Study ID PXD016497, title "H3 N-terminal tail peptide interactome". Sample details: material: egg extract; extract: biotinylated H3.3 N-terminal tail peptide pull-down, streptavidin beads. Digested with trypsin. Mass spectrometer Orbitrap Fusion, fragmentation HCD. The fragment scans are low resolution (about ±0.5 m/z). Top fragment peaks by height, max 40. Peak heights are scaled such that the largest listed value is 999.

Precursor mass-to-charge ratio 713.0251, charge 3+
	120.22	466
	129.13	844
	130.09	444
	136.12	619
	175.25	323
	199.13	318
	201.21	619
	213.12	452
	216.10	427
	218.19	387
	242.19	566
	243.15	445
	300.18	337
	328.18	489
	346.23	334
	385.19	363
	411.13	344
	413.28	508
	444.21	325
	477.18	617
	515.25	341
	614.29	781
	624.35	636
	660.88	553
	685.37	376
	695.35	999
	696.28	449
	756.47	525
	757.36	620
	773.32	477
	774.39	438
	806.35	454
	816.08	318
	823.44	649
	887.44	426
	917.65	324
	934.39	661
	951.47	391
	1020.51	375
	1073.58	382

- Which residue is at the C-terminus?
  Lysine, i.e. K.

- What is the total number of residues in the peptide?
  Residue count: 19.

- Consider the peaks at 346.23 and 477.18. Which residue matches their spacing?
  The gap equals 130.95 and corresponds to methionine (M), which has a residue mass of 131.04.

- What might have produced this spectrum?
  TNQSETLLADLQQAFMQAK
Match probability: 99%
Competing matches: none

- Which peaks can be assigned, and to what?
  m/z 120.22: imm(F)
m/z 129.13: y1-H2O
m/z 216.10: b2
m/z 218.19: y2
m/z 328.18: y3-H2O
m/z 346.23: y3
m/z 477.18: y4
m/z 624.35: y5
m/z 695.35: y6
m/z 696.28: y6 isotope
m/z 757.36: b14++
m/z 823.44: y7
m/z 887.44: b8
m/z 951.47: y8
m/z 1073.58: b10